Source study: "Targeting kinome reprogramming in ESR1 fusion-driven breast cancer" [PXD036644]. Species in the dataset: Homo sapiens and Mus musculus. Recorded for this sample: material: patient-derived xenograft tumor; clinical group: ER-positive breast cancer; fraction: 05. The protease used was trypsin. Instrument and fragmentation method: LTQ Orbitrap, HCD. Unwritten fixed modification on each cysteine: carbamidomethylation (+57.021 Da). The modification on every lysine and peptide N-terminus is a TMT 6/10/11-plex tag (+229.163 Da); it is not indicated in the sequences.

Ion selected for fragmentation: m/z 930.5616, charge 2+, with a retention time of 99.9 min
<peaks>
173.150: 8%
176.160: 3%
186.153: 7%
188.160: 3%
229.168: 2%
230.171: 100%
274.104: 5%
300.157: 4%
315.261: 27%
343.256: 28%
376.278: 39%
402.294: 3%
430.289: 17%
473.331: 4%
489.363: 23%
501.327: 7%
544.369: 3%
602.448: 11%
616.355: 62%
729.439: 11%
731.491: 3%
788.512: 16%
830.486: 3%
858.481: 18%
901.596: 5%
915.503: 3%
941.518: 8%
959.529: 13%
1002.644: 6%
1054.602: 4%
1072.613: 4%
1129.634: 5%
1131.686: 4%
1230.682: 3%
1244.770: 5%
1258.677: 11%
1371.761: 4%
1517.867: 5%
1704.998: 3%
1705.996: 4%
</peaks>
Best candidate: ISADIETIGEILK (high, 99%)
Mods: only the fixed ones
Chemical formula: C78[13C]8H148N16[15N]2O26
Calculated mass: 1859.1021 Da
Error: +3.5 ppm
Intensity explained: 93%
Backbone bonds with an ion: 12 of 12
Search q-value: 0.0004
Neutral mass: 1859.109 Da
Peptide ends: one end was not made by the enzyme
Marked peaks:
tag ion: 230.171
b(4): 616.355
y(1): 376.278
b(1): 343.256
a(1): 315.261
y(2): 489.363
b(6): 858.481
b(2): 430.289
y(5): 788.512
b(7): 959.529
y(3): 602.448
b(10): 1258.677
b(5): 729.439
b(7)-H2O: 941.518
b(3): 501.327
y(7): 1002.644
b(9): 1129.634
SAD internal: 274.104
y(6): 901.596
y(9): 1244.770
y(12): 1517.867
y(8): 1131.686
ADI internal: 300.157
b(8): 1072.613
a(3): 473.331
b(8)-H2O: 1054.602
b(11): 1371.761
y(4): 731.491
a(6): 830.486
a(2): 402.294
a(10): 1230.682